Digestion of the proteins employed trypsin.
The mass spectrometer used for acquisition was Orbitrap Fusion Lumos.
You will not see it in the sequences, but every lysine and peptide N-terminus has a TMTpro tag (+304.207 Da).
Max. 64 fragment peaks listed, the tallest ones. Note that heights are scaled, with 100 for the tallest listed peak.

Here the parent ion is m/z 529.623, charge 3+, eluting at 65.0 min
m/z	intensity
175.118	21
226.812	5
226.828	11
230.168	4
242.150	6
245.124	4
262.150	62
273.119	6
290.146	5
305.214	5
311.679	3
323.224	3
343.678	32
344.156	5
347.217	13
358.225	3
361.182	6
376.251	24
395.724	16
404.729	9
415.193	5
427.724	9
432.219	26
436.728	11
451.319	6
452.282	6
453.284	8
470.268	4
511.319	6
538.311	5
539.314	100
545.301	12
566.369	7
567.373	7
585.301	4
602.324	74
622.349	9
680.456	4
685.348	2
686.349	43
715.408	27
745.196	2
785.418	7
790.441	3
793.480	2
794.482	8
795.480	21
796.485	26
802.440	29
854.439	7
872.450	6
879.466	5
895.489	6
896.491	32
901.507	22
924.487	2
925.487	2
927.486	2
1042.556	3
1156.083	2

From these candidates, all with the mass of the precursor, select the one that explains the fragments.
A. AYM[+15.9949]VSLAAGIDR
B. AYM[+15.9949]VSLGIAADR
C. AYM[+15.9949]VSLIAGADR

B

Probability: 99%
Peak annotations: 539.31 [b2]; 602.32 [y6]; 686.35 [b3]; 802.44 [y8]; 715.41 [y7]; 432.22 [y4]; 376.25 [b1]; 901.51 [y9]; 175.12 [y1]; 545.30 [y5]; 622.35 [b3-CH4SO]; 785.42 [b4]; 854.44 [b5-H2O]; 273.12 [y2-NH3]; 511.32 [a2]; 361.18 [y3]; 242.15 [int(GIA)]; 872.45 [b5]; 305.21 [intact tag]; 415.19 [y4-NH3]; 290.15 [y2]; 344.16 [y3-NH3]; 585.30 [y6-NH3]; 1042.56 [b7]